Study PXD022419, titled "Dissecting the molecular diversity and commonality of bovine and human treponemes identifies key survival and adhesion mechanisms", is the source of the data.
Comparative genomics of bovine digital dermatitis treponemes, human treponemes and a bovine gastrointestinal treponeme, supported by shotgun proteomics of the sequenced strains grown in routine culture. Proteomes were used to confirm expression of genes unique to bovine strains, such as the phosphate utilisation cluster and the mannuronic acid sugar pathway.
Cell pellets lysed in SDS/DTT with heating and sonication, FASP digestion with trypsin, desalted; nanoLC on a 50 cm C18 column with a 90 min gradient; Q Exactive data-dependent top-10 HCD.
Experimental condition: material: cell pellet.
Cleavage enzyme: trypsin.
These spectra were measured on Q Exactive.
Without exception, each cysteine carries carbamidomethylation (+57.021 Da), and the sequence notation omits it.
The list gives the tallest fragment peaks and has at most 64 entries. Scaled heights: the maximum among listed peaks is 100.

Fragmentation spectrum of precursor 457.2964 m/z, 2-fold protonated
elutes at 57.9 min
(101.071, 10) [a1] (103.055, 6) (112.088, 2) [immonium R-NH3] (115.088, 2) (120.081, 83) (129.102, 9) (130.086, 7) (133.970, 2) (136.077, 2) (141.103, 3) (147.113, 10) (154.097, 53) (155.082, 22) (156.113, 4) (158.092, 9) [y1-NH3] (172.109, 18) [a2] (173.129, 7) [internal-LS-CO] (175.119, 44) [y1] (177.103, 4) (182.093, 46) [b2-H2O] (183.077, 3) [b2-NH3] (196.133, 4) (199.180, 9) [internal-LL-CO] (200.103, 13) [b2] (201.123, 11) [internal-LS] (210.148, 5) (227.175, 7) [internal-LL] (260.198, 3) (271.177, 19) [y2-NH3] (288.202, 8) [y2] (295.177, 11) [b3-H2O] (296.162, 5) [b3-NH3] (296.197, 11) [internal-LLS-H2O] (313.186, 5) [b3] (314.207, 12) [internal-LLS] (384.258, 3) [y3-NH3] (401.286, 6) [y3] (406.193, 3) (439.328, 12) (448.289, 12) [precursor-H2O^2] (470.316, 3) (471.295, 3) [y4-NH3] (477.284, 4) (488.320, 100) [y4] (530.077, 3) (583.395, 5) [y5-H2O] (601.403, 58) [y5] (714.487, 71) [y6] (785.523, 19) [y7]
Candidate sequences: {"QALLSLLR": "firm"}
Mods: none; Monoisotopic mass: 912.5757 Da; Share of listed intensity explained: 68%; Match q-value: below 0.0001